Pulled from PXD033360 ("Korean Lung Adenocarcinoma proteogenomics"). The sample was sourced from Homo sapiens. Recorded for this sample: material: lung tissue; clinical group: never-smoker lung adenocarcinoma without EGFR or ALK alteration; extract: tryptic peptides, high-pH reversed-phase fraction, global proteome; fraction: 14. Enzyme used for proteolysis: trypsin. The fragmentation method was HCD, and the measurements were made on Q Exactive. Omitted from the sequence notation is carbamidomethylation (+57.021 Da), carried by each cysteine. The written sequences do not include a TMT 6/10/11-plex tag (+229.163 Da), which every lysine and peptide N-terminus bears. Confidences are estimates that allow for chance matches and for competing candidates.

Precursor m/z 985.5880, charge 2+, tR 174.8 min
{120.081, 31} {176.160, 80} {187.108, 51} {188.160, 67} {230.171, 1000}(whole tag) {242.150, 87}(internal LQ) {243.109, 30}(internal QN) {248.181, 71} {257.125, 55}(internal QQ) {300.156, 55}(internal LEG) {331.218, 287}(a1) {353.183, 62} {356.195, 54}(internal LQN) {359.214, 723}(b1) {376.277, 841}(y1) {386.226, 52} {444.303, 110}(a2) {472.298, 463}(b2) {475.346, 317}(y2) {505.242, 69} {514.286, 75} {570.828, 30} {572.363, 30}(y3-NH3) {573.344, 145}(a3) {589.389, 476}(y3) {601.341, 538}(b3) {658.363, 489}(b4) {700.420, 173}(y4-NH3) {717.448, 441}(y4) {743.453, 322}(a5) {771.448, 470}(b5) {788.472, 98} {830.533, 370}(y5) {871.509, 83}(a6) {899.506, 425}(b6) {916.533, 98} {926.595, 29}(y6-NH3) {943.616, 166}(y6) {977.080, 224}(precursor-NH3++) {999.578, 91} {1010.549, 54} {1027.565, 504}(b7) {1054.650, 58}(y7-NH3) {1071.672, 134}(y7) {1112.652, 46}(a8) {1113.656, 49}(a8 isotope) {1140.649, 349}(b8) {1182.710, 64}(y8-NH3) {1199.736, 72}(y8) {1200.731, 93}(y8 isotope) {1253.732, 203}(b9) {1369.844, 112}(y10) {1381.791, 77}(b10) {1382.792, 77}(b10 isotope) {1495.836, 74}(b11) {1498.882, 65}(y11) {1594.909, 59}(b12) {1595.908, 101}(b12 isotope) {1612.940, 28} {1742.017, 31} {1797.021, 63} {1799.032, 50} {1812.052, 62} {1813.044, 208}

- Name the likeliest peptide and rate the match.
  ELEGLQQLLQNVK - 99%

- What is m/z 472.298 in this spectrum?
  m/z 472.298 is labelled b2, which refers to the first 2 residues (EL), charge 1+.

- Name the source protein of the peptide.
  Golgin subfamily A member 3 (GOLGA3, Q08378), residues 1317 to 1329.